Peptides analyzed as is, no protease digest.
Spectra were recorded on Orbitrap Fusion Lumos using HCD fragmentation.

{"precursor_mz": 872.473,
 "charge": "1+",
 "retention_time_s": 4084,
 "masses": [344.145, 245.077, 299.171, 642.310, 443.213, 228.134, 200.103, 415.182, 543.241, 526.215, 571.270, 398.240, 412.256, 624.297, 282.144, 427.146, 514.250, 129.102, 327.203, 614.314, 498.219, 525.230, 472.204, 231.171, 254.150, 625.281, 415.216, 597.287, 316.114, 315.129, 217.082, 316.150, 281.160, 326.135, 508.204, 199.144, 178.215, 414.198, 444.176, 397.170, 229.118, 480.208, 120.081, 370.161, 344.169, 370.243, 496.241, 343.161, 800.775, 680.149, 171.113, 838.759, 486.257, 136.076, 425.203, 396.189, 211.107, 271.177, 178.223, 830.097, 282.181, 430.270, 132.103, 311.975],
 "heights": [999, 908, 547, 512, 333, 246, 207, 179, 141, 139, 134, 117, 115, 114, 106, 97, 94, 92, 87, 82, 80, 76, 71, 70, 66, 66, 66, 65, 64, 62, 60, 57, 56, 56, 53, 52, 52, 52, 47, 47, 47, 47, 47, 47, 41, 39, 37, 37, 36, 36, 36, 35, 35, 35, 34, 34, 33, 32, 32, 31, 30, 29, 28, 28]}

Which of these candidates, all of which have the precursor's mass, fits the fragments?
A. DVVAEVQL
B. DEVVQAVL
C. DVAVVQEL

DEVVQAVL, candidate B.

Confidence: near certain, 99%
Fragment matches: b(3) = 344.15; b(2) = 245.08; VQA internal = 299.17; b(6) = 642.31; b(4) = 443.21; VQ internal = 228.13; QA internal = 200.10; b(5) = 571.27; VVQA internal = 398.24; y(4)-H2O = 412.26; b(6)-H2O = 624.30; VVQ internal = 327.20; a(6) = 614.31; y(2) = 231.17; b(6)-NH3 = 625.28; a(4) = 415.22; a(2) = 217.08; a(3) = 316.15; VV internal = 199.14; EV internal = 229.12; AV internal = 171.11; b(4)-H2O = 425.20; EV-H2O internal = 211.11; y(4) = 430.27; y(1) = 132.10